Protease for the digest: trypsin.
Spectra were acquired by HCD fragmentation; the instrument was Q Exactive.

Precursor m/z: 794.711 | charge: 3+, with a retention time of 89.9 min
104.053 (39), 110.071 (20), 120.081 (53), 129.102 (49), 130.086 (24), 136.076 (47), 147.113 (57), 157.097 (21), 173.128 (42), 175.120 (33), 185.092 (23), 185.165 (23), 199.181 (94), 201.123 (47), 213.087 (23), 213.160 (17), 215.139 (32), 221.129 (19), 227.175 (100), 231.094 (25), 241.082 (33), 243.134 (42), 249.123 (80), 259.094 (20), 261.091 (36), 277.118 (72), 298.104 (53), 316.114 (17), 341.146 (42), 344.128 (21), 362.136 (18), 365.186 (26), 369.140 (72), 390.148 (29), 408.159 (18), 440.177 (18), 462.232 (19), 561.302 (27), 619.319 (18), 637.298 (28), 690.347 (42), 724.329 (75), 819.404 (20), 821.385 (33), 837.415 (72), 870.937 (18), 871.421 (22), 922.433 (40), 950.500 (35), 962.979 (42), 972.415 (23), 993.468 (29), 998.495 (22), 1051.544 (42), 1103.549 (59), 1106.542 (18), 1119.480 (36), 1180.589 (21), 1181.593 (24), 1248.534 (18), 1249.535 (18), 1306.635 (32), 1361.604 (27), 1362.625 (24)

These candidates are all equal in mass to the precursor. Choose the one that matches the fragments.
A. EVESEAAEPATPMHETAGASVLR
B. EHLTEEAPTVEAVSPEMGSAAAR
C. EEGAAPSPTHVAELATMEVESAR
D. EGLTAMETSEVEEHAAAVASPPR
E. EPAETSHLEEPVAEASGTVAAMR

EEGAAPSPTHVAELATMEVESAR (C). Matched b and y ions: 1 for A, 1 for B, 13 for C, 1 for D and 1 for E.

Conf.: high
Annotated peaks:
b4-H2O: 369.14
b3-H2O: 298.10
y6: 690.35
y18++: 962.98
y8: 922.43
immonium M: 104.05
y1: 175.12
b2-H2O: 241.08
y7: 821.39
y12: 1306.64
y9: 993.47
y5: 561.30
y19++: 998.50
internal-TME-H2O: 344.13
b2: 259.09
immonium H: 110.07
y4: 462.23
internal-PSPTHV: 619.32
internal-TME: 362.14
y16++: 870.94
b5-H2O: 440.18
b3: 316.11